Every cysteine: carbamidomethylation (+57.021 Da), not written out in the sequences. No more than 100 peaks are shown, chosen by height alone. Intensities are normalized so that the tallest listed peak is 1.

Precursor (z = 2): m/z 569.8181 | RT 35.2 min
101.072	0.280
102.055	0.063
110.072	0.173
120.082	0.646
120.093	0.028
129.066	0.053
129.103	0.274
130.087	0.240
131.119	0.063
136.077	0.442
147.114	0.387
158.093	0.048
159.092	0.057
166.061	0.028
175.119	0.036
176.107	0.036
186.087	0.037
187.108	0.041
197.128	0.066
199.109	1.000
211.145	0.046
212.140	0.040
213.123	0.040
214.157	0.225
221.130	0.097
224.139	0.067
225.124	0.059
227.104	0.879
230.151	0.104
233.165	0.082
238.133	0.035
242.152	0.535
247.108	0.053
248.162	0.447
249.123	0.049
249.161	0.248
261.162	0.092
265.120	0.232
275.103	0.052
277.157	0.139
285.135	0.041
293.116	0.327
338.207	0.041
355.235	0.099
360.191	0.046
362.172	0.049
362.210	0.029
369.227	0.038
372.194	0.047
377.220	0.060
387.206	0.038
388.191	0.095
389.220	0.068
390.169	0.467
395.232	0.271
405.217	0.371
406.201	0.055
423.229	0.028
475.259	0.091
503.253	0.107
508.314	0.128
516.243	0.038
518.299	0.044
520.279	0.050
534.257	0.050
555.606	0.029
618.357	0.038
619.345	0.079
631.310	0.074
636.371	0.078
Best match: PEYIQLFTK
Reliability: secure
PTMs: none | Monoisotopic mass: 1137.6070 Da | Precursor error: +12.8 ppm | Bonds covered: 7 of 8 | Source protein: Myoglobin (CSKR_112293, Q8T6J8) | Species: Clonorchis sinensis
Annotated peaks: 101.072 Imm-Q; 102.055 Imm-E; 120.082 Imm-F; 129.103 y_1-H2O; 130.087 y_1-NH3; 136.077 Imm-Y; 147.114 y_1; 199.109 a_2; 214.157 internal IQ-CO; 221.130 internal FT-CO; 227.104 b_2; 230.151 y_2-H2O; 233.165 internal LF-CO; 242.152 internal IQ; 248.162 y_2; 249.123 internal FT; 249.161 internal YI-CO; 261.162 internal LF; 265.120 internal EY-CO; 275.103 internal EY-H2O; 277.157 internal YI; 293.116 internal EY; 355.235 internal IQL; 362.172 a_3; 362.210 internal LFT; 377.220 y_3-H2O; 388.191 internal EYI-H2O; 389.220 internal QLF; 390.169 b_3; 395.232 y_3; 405.217 internal YIQ; 406.201 internal EYI; 475.259 a_4; 503.253 b_4; 508.314 y_4; 518.299 internal YIQL; 534.257 internal EYIQ; 619.345 y_5-NH3; 631.310 b_5; 636.371 y_5

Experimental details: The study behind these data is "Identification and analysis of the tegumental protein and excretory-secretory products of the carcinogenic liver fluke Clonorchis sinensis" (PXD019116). Organisms in this study: Rattus norvegicus and Clonorchis sinensis. Protein cleavage by trypsin. Note that the instrument was LTQ Orbitrap Elite.